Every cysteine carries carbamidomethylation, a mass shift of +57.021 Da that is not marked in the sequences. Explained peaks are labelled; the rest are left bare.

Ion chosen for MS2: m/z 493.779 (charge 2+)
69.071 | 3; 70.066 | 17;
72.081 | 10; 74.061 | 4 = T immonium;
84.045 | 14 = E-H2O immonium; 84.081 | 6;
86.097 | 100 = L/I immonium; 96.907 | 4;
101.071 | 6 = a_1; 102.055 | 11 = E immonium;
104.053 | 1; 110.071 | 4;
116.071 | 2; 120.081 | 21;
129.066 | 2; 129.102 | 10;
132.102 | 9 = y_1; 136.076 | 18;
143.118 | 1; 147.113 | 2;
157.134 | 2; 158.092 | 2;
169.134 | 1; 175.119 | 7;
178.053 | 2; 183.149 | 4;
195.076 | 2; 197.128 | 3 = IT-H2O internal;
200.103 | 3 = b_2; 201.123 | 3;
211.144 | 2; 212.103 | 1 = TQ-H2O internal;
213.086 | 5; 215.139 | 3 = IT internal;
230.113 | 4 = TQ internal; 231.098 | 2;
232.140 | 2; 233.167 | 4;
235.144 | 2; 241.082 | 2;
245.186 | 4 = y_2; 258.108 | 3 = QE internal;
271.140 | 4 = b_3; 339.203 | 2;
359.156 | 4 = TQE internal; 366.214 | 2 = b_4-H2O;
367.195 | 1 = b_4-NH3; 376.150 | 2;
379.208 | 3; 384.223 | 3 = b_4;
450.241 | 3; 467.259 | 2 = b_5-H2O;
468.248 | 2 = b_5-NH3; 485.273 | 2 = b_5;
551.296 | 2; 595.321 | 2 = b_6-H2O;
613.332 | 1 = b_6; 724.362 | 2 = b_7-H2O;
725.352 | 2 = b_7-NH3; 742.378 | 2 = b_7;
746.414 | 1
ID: QAAITQEIL (90%) / QAAITQELL (5%)
Modifications: none
Elemental formula: C43H75N11O15
Calculated monoisotopic mass: 985.5444 Da
Share of listed intensity explained: 56%
Bonds covered: 7 of 8
Neutral mass: 985.543 Da

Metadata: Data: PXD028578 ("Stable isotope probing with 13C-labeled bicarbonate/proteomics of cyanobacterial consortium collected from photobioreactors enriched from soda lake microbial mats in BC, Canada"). Recorded for this sample: organism: cyanobacterial consortium (Candidatus Phormidium alkaliphilum with heterotrophic bacteria); material: cell pellet; treatment: 13C-bicarbonate (2% 13C); setting: stirred photobioreactor, 16:8 h light:dark. For digestion, trypsin was used. How were the spectra acquired? On Q Exactive, using HCD.